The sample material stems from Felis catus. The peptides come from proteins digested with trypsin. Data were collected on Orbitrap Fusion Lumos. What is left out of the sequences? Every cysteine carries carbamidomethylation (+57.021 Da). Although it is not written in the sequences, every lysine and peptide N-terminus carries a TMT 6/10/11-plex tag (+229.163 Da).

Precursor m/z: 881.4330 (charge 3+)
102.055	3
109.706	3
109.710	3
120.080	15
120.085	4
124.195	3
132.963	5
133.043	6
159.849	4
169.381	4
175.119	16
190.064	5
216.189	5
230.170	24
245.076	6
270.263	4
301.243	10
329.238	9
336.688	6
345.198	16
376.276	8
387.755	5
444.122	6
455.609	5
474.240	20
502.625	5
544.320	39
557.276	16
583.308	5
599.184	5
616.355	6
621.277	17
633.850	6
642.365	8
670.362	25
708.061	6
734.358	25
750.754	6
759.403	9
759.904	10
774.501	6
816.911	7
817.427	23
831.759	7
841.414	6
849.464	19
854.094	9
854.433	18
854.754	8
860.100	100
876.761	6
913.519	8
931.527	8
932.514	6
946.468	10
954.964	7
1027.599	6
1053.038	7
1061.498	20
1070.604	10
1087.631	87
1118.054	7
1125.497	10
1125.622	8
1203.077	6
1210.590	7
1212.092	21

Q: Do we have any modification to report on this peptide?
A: Yes, list oxidation on M3.

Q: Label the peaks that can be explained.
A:
ion	m/z
Imm-E	102.06
Imm-F	120.08
Imm-C(cam)	133.04
y1	175.12
tag ion	230.17
b1	345.20
y4^2+	387.76
b2	474.24
y7^2+	544.32
b3-64	557.28
b3	621.28
y9-17^2+	642.37
b4-64	670.36
b4	734.36
y11^2+	759.40
y11^2+ isotope	759.90
y4	774.50
y12^2+	816.91
b5-64	817.43
parent-64^3+	860.10
internal-PSEIKE	913.52
b6-64	946.47
y14^2+	954.96
b7-64	1061.50
y7-17	1070.60
y7	1087.63
b7	1125.50

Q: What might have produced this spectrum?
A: DEM(ox)IFEDCGNVPSEIKER - 99%